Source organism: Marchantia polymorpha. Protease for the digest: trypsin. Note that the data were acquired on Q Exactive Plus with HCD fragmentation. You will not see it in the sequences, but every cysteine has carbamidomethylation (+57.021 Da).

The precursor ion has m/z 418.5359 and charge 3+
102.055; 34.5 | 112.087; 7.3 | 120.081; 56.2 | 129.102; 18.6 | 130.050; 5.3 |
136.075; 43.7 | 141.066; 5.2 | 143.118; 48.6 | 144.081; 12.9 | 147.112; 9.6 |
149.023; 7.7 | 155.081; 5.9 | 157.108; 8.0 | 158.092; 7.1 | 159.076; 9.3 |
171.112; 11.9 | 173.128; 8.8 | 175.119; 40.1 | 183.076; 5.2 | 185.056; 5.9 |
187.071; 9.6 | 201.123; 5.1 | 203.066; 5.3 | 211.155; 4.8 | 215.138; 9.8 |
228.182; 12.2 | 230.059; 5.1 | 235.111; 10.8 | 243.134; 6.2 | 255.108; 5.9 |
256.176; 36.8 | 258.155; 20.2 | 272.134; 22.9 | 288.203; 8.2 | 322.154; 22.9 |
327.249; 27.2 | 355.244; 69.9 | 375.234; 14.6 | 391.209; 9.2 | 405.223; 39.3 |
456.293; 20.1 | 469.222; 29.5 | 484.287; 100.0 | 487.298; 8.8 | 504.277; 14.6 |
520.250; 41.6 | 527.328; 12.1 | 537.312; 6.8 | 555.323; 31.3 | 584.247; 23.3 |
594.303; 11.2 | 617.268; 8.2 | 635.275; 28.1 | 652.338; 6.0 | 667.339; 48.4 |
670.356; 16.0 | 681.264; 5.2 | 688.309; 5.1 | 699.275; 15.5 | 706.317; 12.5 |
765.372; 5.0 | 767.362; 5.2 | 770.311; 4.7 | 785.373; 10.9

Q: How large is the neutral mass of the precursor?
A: 1252.586 Da, from (m/z − 1.00728) × 3.

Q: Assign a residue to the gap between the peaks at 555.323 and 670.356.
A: The residue mass of aspartate (D) is 115.027, which matches the gap of 115.033.

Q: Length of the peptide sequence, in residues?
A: Length: 10 residues.

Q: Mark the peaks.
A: 175.12: y1 +R; 322.15: y2 +M(ox); 469.22: y3 +F; 584.25: y4 +D; 699.28: y5 +D; 770.31: y6 +A; 256.18: b2 +RV; 355.24: b3 +V; 484.29: b4 +E; 555.32: b5 +A; 670.36: b6 +D; 785.37: b7 +D; 157.11: y1-H2O; 158.09: y1-NH3; 258.16: y2-CH4SO; 405.22: y3-CH4SO; 520.25: y4-CH4SO; 635.28: y5-CH4SO; 681.26: y5-H2O; 706.32: y6-CH4SO; 120.08: b2-NH3(2+); 537.31: b5-H2O; 652.34: b6-H2O; 767.36: b7-H2O; 228.18: a2; 327.25: a3; 456.29: a4; 527.33: a5; 159.08: AD-CO internal; 187.07: AD internal; 102.06: imm. E; 112.09: imm. R-NH3

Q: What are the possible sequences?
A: RVVEADDFM(ox)R [99%]

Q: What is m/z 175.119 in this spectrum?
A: The ion observed at m/z 175.119 is y1. It represents the last residue (R), charge 1+.

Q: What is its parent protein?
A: glycerate dehydrogenase (AXG93_3384s1960, A0A176WGK2), residues 191 to 200.

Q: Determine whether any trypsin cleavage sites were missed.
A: The enzyme failed to cut after R1, giving a count of 1.

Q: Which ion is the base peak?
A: What appears at m/z 484.287 is b4, namely the first 4 residues (RVVE), charge 1+.